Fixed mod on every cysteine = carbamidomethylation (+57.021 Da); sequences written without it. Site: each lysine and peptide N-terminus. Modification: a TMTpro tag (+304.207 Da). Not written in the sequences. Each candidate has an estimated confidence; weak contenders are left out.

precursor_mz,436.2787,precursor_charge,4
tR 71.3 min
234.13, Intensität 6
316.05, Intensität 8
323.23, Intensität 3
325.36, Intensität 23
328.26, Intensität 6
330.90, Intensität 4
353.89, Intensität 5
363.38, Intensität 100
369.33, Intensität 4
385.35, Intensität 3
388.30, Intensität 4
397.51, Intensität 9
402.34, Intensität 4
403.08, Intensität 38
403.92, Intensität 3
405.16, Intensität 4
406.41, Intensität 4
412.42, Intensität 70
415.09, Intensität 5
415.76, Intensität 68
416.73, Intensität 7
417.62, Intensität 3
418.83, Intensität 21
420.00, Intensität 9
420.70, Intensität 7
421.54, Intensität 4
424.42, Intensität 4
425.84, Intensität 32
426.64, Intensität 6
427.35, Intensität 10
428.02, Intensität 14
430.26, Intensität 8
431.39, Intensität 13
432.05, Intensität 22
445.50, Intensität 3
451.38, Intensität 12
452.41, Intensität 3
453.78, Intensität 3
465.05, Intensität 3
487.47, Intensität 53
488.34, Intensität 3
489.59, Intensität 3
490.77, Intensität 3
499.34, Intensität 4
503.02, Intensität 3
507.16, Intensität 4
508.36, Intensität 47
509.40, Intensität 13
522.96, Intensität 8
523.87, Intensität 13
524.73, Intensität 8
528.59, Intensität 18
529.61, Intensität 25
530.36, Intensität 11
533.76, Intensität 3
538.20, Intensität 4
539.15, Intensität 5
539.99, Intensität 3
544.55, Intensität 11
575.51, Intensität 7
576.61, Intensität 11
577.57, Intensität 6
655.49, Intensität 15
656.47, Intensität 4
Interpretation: KVHNFGK, probability 95%
Precursor mass error: +2.1 ppm | Cleavages seen: 5 of 6 | From protein: Pleckstrin homology domain-containing family A member 5 (PLEKHA5, Q9HAU0) | Organism: Homo sapiens | Neutral mass: 1741.086 Da | Order not shown by the fragments: K1-V2
Fragment ions: 451.38 -> y1, 508.36 -> y2, 655.49 -> y3, 418.83 -> b2++, 487.47 -> b3++, 544.55 -> b4++, 363.38 -> b4+++, 412.42 -> b5+++, 432.05 -> precursor-H2O++++, 452.41 -> y1 M+1, 509.40 -> y2 M+1, 656.47 -> y3 M+1

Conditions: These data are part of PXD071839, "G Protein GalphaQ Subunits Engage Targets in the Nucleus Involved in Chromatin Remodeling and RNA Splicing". Source species: Homo sapiens. Recorded for this sample: strain: HEK293A; material: cells; extract: streptavidin pulldown of biotinylated proteins; multiplexed conditions: Galphaq(Q209L)-TurboID, Galphaq(wild type)-TurboID, TurboID-CaaX control. Proteolysis: trypsin. Acquired on Orbitrap Fusion with CID. MS2 resolution: low (0.5 m/z tolerance).